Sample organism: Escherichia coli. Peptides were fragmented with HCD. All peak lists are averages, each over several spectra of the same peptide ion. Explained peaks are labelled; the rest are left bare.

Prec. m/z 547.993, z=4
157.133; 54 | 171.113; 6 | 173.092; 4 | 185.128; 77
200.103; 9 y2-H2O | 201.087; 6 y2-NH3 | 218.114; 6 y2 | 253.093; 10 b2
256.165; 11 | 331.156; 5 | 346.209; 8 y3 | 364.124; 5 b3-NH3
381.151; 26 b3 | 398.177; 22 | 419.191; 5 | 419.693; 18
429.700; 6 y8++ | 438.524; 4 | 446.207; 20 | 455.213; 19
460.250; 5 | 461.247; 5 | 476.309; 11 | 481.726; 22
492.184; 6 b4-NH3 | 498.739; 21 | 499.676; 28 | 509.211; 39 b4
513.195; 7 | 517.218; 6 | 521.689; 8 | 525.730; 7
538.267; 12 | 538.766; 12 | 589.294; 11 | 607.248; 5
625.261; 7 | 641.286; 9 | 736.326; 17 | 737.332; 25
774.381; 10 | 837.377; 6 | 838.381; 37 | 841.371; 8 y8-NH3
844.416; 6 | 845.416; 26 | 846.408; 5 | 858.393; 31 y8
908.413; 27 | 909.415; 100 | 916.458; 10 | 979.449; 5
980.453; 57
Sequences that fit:
- HN(deam)QQPTETEHQPGNEDKQA, good
Theoretical neutral mass: 2187.9417 Da
Share of listed intensity explained: 18%
Protein match: Hydrogenase-1 small chain (hyaA, P69739)
Position in protein: 354-372
Order not fixed by the main ion series: H1-N2, P5-Q11, P12-D16, Q18-A19